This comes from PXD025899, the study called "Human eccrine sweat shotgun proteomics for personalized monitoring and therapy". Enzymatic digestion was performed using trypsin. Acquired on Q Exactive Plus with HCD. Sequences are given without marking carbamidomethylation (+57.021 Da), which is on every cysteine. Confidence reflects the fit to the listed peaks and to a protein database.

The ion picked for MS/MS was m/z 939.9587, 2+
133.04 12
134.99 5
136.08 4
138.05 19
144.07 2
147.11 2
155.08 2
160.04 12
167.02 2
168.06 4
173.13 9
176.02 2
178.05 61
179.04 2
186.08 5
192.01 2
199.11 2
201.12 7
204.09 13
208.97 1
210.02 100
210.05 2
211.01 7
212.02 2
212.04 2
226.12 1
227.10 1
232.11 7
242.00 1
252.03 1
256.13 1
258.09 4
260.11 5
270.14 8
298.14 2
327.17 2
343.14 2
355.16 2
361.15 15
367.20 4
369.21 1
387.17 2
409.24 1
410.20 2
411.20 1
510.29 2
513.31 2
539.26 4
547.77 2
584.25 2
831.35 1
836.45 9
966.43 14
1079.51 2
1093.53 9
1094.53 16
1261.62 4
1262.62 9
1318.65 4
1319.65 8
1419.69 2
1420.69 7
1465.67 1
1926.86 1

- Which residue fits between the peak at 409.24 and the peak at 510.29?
  Observed difference: 101.05. Matching residue: threonine (T). Residue mass: 101.05.

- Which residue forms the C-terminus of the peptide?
  It is lysine (K).

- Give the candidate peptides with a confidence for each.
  {"TVCVTGPAPCPTQTYVK": 0.99}

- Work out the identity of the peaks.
  133.04 → imm C(cam)
136.08 → imm Y
147.11 → y1
173.13 → a2
201.12 → b2
343.14 → b3-H2O
361.15 → b3
409.24 → y3
510.29 → y4
836.45 → y7
1093.53 → y9
1261.62 → y11
1318.65 → y12
1419.69 → y13

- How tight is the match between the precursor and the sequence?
  With a calculated m/z of 939.9581, the error comes to +0.7 ppm.

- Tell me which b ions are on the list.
  b2 and b3.

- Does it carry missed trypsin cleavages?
  None present.